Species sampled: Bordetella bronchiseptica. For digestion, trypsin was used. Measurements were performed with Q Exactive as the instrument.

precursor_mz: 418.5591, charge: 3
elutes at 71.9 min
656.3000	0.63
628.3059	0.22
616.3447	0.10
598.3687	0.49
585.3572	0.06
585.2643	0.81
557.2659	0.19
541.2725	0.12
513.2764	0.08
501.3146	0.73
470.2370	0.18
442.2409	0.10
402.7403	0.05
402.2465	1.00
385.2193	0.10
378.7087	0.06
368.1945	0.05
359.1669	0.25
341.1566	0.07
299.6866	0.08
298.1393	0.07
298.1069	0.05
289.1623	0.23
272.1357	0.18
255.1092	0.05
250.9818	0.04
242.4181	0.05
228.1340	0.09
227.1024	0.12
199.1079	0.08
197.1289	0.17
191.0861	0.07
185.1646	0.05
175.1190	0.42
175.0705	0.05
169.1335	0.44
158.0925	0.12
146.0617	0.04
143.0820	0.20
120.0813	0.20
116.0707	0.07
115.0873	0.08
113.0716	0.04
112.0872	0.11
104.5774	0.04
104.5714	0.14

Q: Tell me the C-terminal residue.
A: Arginine [R].

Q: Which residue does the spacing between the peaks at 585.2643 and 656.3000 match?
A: Difference 71.0357, in line with alanine (A) (residue mass 71.0371).

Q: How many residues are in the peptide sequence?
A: 11 residues.

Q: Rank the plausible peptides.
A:
#1 DSRPEAPVLNR | 0.99

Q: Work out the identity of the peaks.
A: 402.2465 [y3] | 585.2643 [b5] | 501.3146 [y4] | 656.3000 [b6] | 598.3687 [y5] | 169.1335 [int. PV-CO] | 175.1190 [y1] | 359.1669 [b3] | 289.1623 [y2] | 628.3059 [a6] | 557.2659 [a5] | 272.1357 [y2-NH3] | 470.2370 [int. SRPE] | 197.1289 [int. PV] | 158.0925 [y1-NH3] | 227.1024 [int. PE] | 112.0872 [immonium R-NH3] | 385.2193 [y3-NH3] | 228.1340 [int. LN] | 199.1079 [int. PE-CO] | 299.6866 [y5²⁺] | 298.1393 [int. PEA] | 341.1566 [b3-H2O] | 175.0705 [a2]

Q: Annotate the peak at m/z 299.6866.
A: That peak, m/z 299.6866, is y5²⁺: the last 5 residues (PVLNR), charge 2+.